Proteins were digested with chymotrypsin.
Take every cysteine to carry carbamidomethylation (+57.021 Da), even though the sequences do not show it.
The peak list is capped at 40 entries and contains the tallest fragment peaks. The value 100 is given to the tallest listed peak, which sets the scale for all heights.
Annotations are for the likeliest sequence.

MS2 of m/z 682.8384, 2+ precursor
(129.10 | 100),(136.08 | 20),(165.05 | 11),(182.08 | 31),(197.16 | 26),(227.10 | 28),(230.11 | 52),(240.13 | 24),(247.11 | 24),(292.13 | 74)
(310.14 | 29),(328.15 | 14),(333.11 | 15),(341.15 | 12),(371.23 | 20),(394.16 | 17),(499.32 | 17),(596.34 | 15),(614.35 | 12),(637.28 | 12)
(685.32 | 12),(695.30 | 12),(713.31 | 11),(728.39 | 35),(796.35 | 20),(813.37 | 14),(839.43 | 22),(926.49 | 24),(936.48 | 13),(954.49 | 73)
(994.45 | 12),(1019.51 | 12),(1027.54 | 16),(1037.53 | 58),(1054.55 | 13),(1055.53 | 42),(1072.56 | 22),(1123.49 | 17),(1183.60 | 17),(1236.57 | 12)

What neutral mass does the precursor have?
1363.662 Da, the result of (m/z minus 1.00728) times 2.

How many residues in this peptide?
A total of 12 residues.

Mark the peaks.
* 136.08 = imm Y
* 182.08 = y1
* 227.10 = int PE
* 230.11 = int TQ
* 292.13 = y2-H2O
* 310.14 = y2
* 328.15 = int PET
* 341.15 = int GGPE
* 371.23 = b3
* 394.16 = y3-NH3
* 499.32 = b4
* 596.34 = b5-H2O
* 614.35 = b5
* 637.28 = y5
* 728.39 = b7
* 926.49 = a9
* 936.48 = b9-H2O
* 954.49 = b9
* 994.45 = y9
* 1027.54 = a10
* 1037.53 = b10-H2O
* 1055.53 = b10
* 1123.49 = y10
* 1183.60 = b11
* 1236.57 = y11

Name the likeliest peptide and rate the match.
* KIEKDGGPETQY | 99%

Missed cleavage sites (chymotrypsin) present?
Zero.

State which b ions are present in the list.
b3, b4, b5, b7, b9, b10 and b11.

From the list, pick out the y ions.
y1, y2, y5, y9, y10 and y11.

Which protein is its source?
Delta(9)-fatty-acid desaturase fat-6 (fat-6, G5EGN2), residues 12 to 23.